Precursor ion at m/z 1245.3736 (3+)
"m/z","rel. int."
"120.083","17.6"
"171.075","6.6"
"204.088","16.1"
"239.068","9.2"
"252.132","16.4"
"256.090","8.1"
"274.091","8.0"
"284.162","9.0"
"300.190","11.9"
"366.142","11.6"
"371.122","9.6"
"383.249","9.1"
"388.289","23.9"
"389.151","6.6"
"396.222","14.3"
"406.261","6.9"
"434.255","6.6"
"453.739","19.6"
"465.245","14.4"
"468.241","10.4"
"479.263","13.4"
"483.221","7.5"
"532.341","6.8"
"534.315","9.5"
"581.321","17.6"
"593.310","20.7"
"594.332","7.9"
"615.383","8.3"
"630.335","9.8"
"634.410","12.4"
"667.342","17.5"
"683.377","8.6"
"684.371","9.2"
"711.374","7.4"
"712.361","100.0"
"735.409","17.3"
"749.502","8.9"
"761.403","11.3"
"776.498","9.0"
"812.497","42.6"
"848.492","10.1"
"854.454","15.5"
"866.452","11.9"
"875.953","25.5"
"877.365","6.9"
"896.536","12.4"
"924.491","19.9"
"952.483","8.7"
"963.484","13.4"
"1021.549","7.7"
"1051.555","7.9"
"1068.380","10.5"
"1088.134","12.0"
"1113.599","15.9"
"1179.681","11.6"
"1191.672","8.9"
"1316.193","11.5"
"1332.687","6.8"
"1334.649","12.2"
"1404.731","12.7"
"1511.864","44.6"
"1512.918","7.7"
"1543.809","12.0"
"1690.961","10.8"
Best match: [+304.2071]-EFMPPGLQELIPFVK[+304.2071]PAPIEQEPSK[+304.2071] [0.90]
Intensity explained: 32%
Protein's organism: Homo sapiens
Residues whose order the peaks leave open: P4-G6, L7-I11, P12-I19, E20-K25
Peak identities:
  1021.549 y6
  1088.134 y14²⁺
  1511.864 y22²⁺
  434.255 b1
  581.321 b2
  712.361 b3
  963.484 b6
  406.261 a1
  684.371 a3
  252.132 internal-PPG
  396.222 internal-PGLQ
  468.241 internal-PIEQ
  776.498 internal-PFVK[+304.2071]
  120.083 immonium F

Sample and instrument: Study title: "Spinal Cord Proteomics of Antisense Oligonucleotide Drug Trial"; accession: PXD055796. Organism: Homo sapiens. Conditions of this sample: run type: fraction series; material: spinal cord tissue; extract: high-pH reversed-phase peptide fraction; fraction: 28. The digestion used trypsin. Spectra were acquired by HCD fragmentation; the instrument was Orbitrap Astral.